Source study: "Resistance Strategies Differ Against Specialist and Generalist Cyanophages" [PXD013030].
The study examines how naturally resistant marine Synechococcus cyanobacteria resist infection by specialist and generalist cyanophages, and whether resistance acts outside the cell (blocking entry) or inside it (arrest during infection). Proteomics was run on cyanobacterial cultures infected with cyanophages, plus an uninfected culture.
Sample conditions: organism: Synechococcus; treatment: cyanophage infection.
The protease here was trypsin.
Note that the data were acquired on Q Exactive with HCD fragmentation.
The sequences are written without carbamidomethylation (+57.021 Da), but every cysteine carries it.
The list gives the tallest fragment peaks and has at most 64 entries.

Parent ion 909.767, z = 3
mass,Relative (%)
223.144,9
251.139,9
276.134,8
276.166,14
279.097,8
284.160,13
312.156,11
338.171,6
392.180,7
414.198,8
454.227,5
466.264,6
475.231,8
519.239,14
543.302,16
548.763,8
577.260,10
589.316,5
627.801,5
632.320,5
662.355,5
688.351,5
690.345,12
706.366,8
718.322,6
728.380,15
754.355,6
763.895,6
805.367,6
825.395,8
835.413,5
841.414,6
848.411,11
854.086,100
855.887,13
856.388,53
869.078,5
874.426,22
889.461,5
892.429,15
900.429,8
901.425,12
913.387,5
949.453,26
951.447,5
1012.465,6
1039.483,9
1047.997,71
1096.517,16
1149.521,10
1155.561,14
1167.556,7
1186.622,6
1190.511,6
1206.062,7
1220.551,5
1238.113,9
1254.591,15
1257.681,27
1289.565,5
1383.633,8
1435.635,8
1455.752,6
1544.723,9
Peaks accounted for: 276.134 = internal-AFG | 414.198 = internal-PSTQ | 475.231 = y9^2+ | 548.763 = y10^2+ | 627.801 = y12^2+ | 688.351 = y6-18 | 706.366 = y6 | 835.413 = y7 | 874.426 = y8-18 | 892.429 = y8 | 949.453 = y9 | 1039.483 = y20-17^2+ | 1047.997 = y20^2+ | 1096.517 = y10 | 1155.561 = y22^2+ | 1167.556 = y11 | 1254.591 = y12 | 1383.633 = y13
Rank 1: [Acetyl]-M[Oxidation]DLSKPSTQANLESAFGGESMANRK
Certainty: 0.90
PTMs: acetylation on the N-terminus and oxidation on M1
Bonds covered: 10 of 24
Measured neutral mass: 2726.279 Da
Residues whose order the peaks leave open: M1-L3, S4-K5, P6-L12, S20-K25